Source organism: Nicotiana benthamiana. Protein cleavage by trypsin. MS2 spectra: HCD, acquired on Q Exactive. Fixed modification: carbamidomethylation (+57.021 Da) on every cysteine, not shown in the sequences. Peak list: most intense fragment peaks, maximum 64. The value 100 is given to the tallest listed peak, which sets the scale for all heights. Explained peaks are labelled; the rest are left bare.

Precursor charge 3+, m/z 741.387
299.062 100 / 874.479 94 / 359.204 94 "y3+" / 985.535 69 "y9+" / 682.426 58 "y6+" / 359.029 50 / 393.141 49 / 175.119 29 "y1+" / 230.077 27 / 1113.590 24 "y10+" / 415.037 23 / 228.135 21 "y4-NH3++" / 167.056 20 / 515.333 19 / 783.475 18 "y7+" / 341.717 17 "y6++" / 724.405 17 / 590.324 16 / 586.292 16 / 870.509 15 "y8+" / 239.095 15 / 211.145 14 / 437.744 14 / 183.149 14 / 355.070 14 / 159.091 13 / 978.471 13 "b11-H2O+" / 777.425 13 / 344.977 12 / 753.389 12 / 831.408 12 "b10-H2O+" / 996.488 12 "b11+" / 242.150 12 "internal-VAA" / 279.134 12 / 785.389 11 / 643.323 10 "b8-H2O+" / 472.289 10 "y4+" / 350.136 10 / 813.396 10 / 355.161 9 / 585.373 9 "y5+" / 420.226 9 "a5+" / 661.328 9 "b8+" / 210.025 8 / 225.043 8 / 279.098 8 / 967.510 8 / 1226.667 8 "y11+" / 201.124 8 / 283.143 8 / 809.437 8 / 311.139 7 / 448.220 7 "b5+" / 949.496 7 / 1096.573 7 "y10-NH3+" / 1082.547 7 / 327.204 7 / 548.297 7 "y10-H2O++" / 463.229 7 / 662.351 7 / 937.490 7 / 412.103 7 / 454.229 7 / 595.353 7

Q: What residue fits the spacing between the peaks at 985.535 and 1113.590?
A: The residue matching the gap of 128.055 is glutamine (Q), residue mass 128.059.

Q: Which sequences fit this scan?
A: {"FGSGVAAASTFLQN[Deamidated]STPLIPSR": "confident"}

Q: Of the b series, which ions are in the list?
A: b5, b8 and b11.